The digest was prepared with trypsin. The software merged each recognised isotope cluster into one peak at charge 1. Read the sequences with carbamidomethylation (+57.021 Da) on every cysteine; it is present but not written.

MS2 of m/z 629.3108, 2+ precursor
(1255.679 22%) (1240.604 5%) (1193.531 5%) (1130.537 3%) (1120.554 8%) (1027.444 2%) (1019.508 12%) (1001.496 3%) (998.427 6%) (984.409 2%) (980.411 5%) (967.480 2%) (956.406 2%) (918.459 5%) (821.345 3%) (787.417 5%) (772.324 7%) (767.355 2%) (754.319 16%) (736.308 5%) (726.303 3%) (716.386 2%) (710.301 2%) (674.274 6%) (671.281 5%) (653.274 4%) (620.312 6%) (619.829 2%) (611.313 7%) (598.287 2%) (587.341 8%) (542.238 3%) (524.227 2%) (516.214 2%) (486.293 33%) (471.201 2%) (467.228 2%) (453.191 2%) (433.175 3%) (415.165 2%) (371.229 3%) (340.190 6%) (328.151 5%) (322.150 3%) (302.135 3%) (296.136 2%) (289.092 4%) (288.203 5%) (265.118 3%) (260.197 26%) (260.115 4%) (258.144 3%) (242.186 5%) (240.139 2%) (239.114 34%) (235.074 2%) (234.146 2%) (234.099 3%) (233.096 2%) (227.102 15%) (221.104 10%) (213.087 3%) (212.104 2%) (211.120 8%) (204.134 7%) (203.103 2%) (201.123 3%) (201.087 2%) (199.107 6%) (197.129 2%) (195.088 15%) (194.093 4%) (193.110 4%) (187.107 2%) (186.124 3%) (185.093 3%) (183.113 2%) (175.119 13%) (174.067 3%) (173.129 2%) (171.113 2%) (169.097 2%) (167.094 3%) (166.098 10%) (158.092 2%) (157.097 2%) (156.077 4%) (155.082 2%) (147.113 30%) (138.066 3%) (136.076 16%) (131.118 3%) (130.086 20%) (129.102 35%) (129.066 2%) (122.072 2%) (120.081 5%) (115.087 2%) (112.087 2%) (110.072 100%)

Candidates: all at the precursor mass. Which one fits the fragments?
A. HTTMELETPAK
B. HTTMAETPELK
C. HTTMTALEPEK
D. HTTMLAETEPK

B

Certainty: firm
Marked peaks:
- immonium H, 110.072
- y1-H2O, 129.102
- y1-NH3, 130.086
- y1, 147.113
- internal TP-CO, 171.113
- internal TT-H2O, 185.093
- internal TP, 199.107
- internal AE, 201.087
- internal TT, 203.103
- a2, 211.120
- b2-H2O, 221.104
- internal PE, 227.102
- internal TM, 233.096
- b2, 239.114
- y2-H2O, 242.186
- y2, 260.197
- internal AET, 302.135
- b3-H2O, 322.150
- internal ETP, 328.151
- internal PEL, 340.190
- y3-H2O, 371.229
- internal TMAE, 433.175
- b4-H2O, 453.191
- b4, 471.201
- y4, 486.293
- b5-H2O, 524.227
- b5, 542.238
- y5, 587.341
- precursor-H2O++, 620.312
- b6-H2O, 653.274
- b6, 671.281
- y6, 716.386
- b7-H2O, 754.319
- b7, 772.324
- y7, 787.417
- y8, 918.459
- b9-H2O, 980.411
- b9, 998.427
- y9-H2O, 1001.496
- y9, 1019.508
- y10, 1120.554